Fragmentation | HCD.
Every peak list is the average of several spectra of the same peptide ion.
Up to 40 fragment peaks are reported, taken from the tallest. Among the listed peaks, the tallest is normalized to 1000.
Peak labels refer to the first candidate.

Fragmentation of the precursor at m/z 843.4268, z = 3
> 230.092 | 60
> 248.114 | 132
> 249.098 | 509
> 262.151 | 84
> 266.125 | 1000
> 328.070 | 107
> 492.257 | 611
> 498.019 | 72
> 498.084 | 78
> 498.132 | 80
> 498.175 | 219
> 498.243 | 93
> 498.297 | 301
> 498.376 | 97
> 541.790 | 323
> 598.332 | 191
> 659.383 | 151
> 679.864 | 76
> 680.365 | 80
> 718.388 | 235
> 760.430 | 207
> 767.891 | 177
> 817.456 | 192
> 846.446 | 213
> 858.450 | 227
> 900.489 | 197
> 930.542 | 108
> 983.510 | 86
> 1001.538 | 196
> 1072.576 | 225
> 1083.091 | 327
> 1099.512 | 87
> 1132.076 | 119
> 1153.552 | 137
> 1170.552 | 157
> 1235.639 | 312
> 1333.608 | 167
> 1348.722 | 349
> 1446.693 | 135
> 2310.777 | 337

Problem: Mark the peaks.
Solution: 262.15 is y2, 659.38 is y6, 760.43 is y7, 1099.51 is y10, 1170.55 is y11, 1333.61 is y12, 1446.69 is y13, 1132.08 is y20 2+, 266.13 is b2, 718.39 is b6, 846.45 is b7, 983.51 is b8, 492.26 is b8 2+, 541.79 is b9 2+, 598.33 is b10 2+, 679.86 is b11 2+, 900.49 is y9-H3PO4, 1001.54 is y10-H3PO4, 1072.58 is y11-H3PO4, 1235.64 is y12-H3PO4, 1348.72 is y13-H3PO4, 1083.09 is y20-H3PO4 2+, 248.11 is b2-H2O, 249.10 is b2-NH3, 680.37 is b11 2+ isotope

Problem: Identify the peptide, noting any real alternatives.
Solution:
#1 HQPLLEQHVLYATGT(ph)TGNLISR (90%)